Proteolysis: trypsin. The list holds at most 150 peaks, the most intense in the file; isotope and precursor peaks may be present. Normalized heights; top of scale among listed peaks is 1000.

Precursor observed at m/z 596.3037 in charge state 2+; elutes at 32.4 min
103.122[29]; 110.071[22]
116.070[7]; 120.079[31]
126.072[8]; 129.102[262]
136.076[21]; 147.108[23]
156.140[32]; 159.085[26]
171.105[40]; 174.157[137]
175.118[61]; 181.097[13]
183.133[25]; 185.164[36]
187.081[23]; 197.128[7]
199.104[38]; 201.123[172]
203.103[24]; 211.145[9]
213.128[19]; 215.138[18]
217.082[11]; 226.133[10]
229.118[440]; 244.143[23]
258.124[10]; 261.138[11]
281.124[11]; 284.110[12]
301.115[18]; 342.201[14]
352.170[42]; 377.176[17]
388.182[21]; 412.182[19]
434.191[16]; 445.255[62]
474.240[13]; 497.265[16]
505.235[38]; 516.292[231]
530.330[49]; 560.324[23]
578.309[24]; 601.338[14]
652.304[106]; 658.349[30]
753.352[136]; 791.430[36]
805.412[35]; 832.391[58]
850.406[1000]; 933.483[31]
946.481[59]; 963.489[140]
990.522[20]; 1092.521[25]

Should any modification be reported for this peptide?
Modifications to report: none.

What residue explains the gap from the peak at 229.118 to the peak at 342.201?
The gap equals 113.083 and corresponds to leucine or isoleucine (L/I), which has a residue mass of 113.084.

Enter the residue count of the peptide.
Length: 10 residues.

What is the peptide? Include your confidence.
VEIPTFQSDR
Posterior probability: 0.99

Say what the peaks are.
120.08	immonium F
175.12	y1+
201.12	a2+
211.15	internal-IP
229.12	b2+
342.20	b3+
377.18	y3+
505.24	y4+
652.30	y5+
753.35	y6+
832.39	y7-H2O+
850.41	y7+
963.49	y8+
1092.52	y9+

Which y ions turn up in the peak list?
y1, y3, y4, y5, y6, y7, y8 and y9.